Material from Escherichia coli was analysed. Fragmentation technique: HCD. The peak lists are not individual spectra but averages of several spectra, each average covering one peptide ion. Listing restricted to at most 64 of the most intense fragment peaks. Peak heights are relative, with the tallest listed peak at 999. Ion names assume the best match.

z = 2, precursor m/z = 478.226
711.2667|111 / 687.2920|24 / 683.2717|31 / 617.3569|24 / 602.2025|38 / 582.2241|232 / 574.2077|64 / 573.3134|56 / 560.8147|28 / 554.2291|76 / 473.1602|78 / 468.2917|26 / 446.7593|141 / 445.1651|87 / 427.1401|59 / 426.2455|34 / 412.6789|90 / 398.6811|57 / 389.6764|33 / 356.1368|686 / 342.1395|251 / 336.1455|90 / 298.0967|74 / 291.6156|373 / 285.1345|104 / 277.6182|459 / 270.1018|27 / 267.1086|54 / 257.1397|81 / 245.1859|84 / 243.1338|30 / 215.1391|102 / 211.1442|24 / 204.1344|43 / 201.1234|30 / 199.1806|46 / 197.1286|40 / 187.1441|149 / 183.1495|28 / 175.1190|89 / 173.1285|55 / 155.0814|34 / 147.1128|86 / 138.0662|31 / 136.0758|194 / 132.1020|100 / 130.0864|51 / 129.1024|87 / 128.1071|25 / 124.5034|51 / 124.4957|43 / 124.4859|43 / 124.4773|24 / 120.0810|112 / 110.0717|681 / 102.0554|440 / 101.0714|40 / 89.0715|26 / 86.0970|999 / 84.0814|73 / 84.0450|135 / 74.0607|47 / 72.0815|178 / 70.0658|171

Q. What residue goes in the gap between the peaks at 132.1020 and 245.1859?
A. That is a gap of 113.0839, so it matches leucine or isoleucine (L/I) (residue mass 113.0841).

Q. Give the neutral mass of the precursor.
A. That works out to 954.437 Da: (m/z − 1.00728) × 2.

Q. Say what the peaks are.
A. imm L/I at 86.0970, b5++ at 356.1368, imm H at 110.0717, imm E at 102.0554, b4++ at 291.6156, b4 at 582.2241, imm E-H2O at 84.0450, imm F at 120.0810, b5 at 711.2667, b2 at 285.1345, internal EL-CO at 215.1391, y1 at 132.1020, b6++ at 412.6789, b3 at 445.1651, y2 at 245.1859, a2 at 257.1397, a4 at 554.2291, internal C[Carbamidomethyl]H at 298.0967, internal FC[Carbamidomethyl]HE at 574.2077, internal C[Carbamidomethyl]HE at 427.1401, internal HE at 267.1086, a5 at 683.2717, internal EL at 243.1338, internal C[Carbamidomethyl]H-CO at 270.1018

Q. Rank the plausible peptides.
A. HFC[Carbamidomethyl]HELL
Estimated probability: 0.98

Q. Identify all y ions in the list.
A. y1 and y2.

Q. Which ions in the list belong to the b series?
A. b2, b3, b4, b5 and b6.